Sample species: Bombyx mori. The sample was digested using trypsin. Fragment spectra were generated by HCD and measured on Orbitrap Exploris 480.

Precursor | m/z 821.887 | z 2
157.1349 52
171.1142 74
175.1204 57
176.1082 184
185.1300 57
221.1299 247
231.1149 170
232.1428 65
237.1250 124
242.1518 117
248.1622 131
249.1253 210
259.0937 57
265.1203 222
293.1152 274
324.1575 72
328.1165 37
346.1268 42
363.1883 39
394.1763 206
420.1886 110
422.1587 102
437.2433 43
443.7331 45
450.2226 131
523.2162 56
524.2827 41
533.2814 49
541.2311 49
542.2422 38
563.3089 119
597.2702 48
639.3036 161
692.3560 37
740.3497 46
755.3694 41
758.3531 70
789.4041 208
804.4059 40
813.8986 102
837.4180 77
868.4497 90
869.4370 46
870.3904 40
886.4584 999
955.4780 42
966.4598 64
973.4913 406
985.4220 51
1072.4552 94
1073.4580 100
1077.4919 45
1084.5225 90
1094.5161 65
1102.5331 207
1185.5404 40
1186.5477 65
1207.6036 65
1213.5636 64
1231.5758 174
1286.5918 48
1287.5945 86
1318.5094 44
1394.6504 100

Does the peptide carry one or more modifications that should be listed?
No modification to report.

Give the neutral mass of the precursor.
With 1.00728 as the proton mass, (m/z − 1.00728) × 2 = 1641.759 Da.

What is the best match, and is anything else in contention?
FTYEESPPELSDTK (prob. 0.99)

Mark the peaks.
221.1299 [a2], 231.1149 [b2-H2O], 237.1250 [int(TY-CO)], 248.1622 [y2], 249.1253 [b2], 259.0937 [int(EE)], 265.1203 [int(TY)], 293.1152 [int(YE)], 324.1575 [int(PPE)], 328.1165 [int(EES-H2O)], 346.1268 [int(EES)], 363.1883 [y3], 394.1763 [b3-H2O], 422.1587 [int(YEE)], 437.2433 [int(PPEL)], 443.7331 [y8^2+], 450.2226 [y4], 541.2311 [b4], 563.3089 [y5], 639.3036 [int(PPELSD)], 692.3560 [y6], 789.4041 [y7], 868.4497 [y8-H2O], 869.4370 [y8-NH3], 886.4584 [y8], 955.4780 [y9-H2O], 973.4913 [y9], 1084.5225 [y10-H2O], 1102.5331 [y10], 1213.5636 [y11-H2O], 1231.5758 [y11], 1394.6504 [y12]

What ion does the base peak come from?
m/z 886.4584 is y8: the last 8 residues (PPELSDTK), charge 1+.

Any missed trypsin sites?
None present.